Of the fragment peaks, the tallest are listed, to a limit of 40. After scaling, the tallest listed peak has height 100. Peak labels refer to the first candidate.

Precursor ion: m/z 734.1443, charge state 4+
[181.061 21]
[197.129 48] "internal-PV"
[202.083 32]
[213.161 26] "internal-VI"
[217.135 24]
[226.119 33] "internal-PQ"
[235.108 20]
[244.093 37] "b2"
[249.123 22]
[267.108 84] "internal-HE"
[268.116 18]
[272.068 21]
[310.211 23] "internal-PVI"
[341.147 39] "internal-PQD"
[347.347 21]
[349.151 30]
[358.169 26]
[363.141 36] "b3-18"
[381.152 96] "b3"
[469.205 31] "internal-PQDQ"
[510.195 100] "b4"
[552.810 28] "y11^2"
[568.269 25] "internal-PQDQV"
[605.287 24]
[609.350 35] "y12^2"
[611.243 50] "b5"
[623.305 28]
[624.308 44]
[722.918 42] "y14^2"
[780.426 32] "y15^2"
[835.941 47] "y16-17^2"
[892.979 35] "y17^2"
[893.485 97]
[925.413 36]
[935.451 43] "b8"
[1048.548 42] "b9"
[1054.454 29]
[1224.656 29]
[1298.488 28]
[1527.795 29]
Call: DQHETKPVITPQDQVIVSGTTIGASRR
Confidence: 90%
Calculated monoisotopic mass: 2932.5366 Da
Error: +3.9 ppm
Matched intensity: 62%
Protein match: Uncharacterized protein (LMXM_06_0330, E9AKR1)
Residues: 441-467
Precursor neutral mass: 2932.548 Da

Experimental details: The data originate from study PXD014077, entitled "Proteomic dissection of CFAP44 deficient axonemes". Species of origin: Leishmania mexicana MHOM/GT/2001/U1103. Sample details: strain: MHOM/GT/2001/U1103 Cas9 T7; material: flagellar skeletons (axonemes) of promastigotes; genotype: parental (Cas9 T7); extract: detergent- and salt-insoluble flagellar skeleton fraction. Proteins were proteolysed with trypsin. Instrument and fragmentation method: Q Exactive, HCD.